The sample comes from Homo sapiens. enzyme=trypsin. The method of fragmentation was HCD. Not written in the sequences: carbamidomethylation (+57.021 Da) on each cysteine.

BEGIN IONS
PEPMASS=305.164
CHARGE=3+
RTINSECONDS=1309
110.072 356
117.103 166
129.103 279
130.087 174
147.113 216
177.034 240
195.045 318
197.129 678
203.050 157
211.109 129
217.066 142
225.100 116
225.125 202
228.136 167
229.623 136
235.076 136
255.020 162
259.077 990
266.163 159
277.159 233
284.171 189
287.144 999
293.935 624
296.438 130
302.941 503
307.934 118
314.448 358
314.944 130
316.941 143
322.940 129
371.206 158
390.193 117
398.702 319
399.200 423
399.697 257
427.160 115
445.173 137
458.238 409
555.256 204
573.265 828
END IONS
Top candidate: VQLDSSHK [0.99]
PTMs: none
Species: Homo sapiens
Residues whose order the peaks leave open: V1-Q2
Annotated peaks: 110.07 [immonium H], 129.10 [y1-18], 130.09 [y1-17], 147.11 [y1], 211.11 [b2-17], 228.14 [b2], 229.62 [y4^2], 266.16 [y2-18], 284.17 [y2], 371.21 [y3], 398.70 [y7-18^2], 427.16 [internal DSSH], 458.24 [y4], 555.26 [y5-18], 573.27 [y5]